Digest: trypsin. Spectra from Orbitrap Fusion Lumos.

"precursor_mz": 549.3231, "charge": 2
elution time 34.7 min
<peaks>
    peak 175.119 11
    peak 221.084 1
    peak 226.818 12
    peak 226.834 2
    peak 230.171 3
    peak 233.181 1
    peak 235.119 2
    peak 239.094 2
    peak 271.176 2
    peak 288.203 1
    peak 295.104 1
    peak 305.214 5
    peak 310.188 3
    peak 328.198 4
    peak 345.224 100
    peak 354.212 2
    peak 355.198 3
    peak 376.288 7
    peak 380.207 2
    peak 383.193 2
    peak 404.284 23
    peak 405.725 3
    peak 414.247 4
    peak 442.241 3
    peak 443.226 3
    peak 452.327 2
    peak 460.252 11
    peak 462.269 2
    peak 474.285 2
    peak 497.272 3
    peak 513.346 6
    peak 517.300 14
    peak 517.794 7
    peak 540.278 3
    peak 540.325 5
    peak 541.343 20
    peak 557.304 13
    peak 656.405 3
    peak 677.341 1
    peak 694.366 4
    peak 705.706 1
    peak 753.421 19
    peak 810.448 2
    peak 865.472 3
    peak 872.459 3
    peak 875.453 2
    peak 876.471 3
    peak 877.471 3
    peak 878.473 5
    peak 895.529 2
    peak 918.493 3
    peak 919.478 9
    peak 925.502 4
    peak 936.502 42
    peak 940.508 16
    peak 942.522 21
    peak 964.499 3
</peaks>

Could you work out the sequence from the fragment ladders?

For precursor m/z 549.3231 and charge 2+: neutral mass 1096.632 Da.

y series, read from the C-terminus, starting from water plus a proton (19.018):
y1 175.119: +156.101 = R
y2 288.203: +113.084 = L/I
y3 345.224: +57.021 = G
y4 460.252: +115.028 = maybe D
y5 557.304: +97.052 = P
y6 694.366: +137.062 = H
From the last y ion up to MH+: 403.27 = V with the terminal +304.21

b series | from N-terminus | start H+ (1.007):
b1 404.284: +403.277 = V with the terminal +304.21
b2 541.343: +137.059 = H
b4 753.421: +212.078 = maybe D + P; order not shown
b5 810.448: +57.027 = G
Whole peptide (MH+, less water) minus the last b ion: 269.18 = maybe L/I + R; order not shown

Sequence with mass gaps: [TMTpro]-VHP[gap 115.028]GLR. Any L could be I.

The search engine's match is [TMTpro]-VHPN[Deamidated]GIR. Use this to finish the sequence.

N[Deamidated] accounts for the 115.028 gap (calc. 115.027).
Whole peptide: calculated 1096.631 Da, measured 1096.632.

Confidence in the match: almost certain, 99%
Assignments: y1 (175.119) | y2 (288.203) | y3 (345.224) | y4 (460.252) | y5 (557.304) | y6 (694.366) | b1 (404.284) | b2 (541.343) | b4 (753.421) | b5 (810.448) | b5++ (405.725) | b6++ (462.269) | y2-NH3 (271.176) | y3-NH3 (328.198) | y4-H2O (442.241) | y4-NH3 (443.226) | y5-NH3 (540.278) | y6-NH3 (677.341) | a1 (376.288) | a2 (513.346) | internal HP (235.119) | internal PN[Deamidated]GI (383.193) | cleaved tag (305.214)